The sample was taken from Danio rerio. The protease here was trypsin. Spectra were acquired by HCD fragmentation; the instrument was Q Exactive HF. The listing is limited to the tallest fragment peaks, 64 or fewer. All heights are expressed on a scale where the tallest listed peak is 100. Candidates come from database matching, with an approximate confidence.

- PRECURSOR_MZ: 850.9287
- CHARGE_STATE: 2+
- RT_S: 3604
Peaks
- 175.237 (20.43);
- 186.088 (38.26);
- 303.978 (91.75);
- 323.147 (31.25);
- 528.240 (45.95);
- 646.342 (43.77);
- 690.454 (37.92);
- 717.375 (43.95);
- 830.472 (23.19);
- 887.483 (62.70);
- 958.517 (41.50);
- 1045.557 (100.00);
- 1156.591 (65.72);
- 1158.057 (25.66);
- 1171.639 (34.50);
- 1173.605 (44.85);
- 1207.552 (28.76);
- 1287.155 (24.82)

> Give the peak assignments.
* 646.342 = y6
* 717.375 = y7
* 830.472 = y8
* 887.483 = y9
* 958.517 = y10
* 1045.557 = y11
* 1173.605 = y12
* 186.088 = b2
* 528.240 = b5
* 1156.591 = y12-NH3

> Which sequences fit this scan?
1. NADNLQSAGLAGDDLVK | 99%